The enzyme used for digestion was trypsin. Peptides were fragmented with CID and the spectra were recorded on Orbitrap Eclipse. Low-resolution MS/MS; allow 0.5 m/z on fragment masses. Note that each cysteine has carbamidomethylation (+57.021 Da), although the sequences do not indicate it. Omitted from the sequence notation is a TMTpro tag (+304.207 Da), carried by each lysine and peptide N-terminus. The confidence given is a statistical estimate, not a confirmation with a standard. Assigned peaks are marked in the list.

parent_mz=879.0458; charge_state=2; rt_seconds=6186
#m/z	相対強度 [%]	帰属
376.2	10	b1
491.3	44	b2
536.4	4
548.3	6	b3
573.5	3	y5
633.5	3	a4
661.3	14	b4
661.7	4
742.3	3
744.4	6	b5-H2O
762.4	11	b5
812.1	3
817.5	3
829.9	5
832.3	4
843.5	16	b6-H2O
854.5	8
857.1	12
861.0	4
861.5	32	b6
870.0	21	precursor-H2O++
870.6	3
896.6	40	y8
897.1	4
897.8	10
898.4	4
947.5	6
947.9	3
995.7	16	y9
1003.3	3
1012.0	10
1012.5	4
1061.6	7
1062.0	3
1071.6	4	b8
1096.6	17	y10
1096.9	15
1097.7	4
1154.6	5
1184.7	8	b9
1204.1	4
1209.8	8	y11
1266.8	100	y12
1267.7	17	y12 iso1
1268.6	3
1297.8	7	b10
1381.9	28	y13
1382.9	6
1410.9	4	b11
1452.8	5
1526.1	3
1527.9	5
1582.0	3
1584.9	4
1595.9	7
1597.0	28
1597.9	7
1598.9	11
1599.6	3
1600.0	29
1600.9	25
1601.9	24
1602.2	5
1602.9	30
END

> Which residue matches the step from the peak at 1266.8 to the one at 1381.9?
Difference 115.1, in line with aspartate (D) (residue mass 115.0).

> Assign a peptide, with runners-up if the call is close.
* ADGLTVPILILTAR	firm, 99%

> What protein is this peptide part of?
Putative two-component system response regulator (KY5_3225c, A0A291Q9T4), residues 69 to 82.

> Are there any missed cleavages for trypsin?
Zero missed sites.